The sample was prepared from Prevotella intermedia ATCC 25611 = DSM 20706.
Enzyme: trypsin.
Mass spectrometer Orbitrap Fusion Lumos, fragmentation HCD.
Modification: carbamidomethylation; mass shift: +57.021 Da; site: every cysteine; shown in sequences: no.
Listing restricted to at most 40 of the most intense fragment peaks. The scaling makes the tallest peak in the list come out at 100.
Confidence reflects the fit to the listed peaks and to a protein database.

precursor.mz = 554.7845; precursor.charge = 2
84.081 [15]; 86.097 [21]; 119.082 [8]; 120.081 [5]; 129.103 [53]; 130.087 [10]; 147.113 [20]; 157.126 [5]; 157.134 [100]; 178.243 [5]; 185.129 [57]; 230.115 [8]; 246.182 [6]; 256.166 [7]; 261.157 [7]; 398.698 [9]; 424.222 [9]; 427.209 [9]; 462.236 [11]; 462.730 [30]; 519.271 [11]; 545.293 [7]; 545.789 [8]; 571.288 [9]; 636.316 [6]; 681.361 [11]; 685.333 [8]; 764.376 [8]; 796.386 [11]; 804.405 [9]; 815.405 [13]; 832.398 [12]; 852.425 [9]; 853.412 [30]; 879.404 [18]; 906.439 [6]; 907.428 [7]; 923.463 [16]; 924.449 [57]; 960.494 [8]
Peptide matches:
- ALAGN[Deamidated]KEYNK - 99%
Mods: deamidation on N5
Molecular formula: C48H77N13O17
Calculated mass: 1107.5560 Da
Mass error: -1.4 ppm
Intensity explained: 74%
Backbone bonds with an ion: 8 of 9
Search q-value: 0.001
Measured neutral mass: 1107.554 Da
Stretches of unproven order: K6-E7
Peak assignments:
84.081 [15] (K-NH3 immonium); 86.097 [21] (L/I immonium); 119.082 [8] (?); 120.081 [5] (?); 129.103 [53] (y(1)-H2O); 130.087 [10] (y(1)-NH3); 147.113 [20] (y(1)); 157.126 [5] (?); 157.134 [100] (a(2)); 178.243 [5] (?); 185.129 [57] (b(2)); 230.115 [8] (?); 246.182 [6] (?); 256.166 [7] (b(3)); 261.157 [7] (y(2)); 398.698 [9] (y(6)++); 424.222 [9] (y(3)); 427.209 [9] (y(7)++); 462.236 [11] (?); 462.730 [30] (y(8)++); 519.271 [11] (y(9)++); 545.293 [7] (?); 545.789 [8] (prec-H2O++); 571.288 [9] (?); 636.316 [6] (?); 681.361 [11] (y(5)); 685.333 [8] (?); 764.376 [8] (?); 796.386 [11] (y(6)); 804.405 [9] (?); 815.405 [13] (?); 832.398 [12] (?); 852.425 [9] (?); 853.412 [30] (y(7)); 879.404 [18] (?); 906.439 [6] (y(8)-H2O); 907.428 [7] (y(8)-NH3); 923.463 [16] (?); 924.449 [57] (y(8)); 960.494 [8] (?)